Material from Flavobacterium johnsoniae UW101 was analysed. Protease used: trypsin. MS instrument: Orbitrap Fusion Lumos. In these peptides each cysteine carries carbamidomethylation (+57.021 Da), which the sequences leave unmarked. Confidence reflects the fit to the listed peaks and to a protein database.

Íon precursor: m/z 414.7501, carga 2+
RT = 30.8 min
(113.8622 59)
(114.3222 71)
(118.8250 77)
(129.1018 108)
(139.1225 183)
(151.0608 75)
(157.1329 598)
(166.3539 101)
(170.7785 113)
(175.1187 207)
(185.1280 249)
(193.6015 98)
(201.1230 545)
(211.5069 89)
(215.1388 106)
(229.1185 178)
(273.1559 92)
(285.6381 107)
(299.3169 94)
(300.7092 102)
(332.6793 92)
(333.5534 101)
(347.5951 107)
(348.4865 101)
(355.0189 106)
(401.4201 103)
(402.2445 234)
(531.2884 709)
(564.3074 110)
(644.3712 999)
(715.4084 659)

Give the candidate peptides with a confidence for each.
{"LAIENIR": "high"}

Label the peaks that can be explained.
157.13 (a2) | 175.12 (y1) | 185.13 (b2) | 402.24 (y3) | 531.29 (y4) | 644.37 (y5) | 715.41 (y6)

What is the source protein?
Beta-hydroxyacyl-(Acyl-carrier-protein) dehydratase, FabA/FabZ (Fjoh_4689, A5FAT7), residues 101 to 107.